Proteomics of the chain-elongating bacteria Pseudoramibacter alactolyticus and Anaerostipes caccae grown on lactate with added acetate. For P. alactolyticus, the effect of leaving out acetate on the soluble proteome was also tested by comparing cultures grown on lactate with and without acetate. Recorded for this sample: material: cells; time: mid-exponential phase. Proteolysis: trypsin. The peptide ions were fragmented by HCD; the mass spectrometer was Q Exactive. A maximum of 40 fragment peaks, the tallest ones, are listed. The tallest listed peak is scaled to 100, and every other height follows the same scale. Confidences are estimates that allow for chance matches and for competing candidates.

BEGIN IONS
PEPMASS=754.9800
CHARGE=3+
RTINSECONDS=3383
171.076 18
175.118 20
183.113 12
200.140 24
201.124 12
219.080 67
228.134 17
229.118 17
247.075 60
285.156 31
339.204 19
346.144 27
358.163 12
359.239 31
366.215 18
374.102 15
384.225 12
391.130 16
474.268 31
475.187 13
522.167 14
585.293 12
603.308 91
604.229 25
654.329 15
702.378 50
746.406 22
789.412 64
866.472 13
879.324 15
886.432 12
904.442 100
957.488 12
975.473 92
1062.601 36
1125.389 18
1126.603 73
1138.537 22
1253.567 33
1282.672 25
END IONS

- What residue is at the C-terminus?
  R, that is, arginine.

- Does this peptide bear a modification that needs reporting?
  Yes, the peptide bears oxidation on M6.

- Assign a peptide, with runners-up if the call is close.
  DMVEEM(+15.99)QMDYADSVEDAIR, 0.95 / DMVEEMQM(+15.99)DYADSVEDAIR, 0.05

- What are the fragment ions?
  [(175.118, "y1"), (201.124, "VE-28 internal"), (219.080, "a2"), (229.118, "VE internal"), (247.075, "b2"), (346.144, "b3"), (358.163, "VEE internal"), (359.239, "y3"), (474.268, "y4"), (475.187, "b4"), (522.167, "M(+15.99)QMD internal"), (585.293, "y5-18"), (603.308, "y5"), (604.229, "b5"), (702.378, "y6"), (789.412, "y7"), (879.324, "b7"), (886.432, "y8-18"), (904.442, "y8"), (975.473, "y9"), (1125.389, "b9"), (1138.537, "y10"), (1253.567, "y11")]
Another precursor seems to contribute: QVGVPYIVVFM(+15.99)NK [z=2] - b2 228.134, b3 285.156, b4 384.225, y5 654.329, y9 1126.603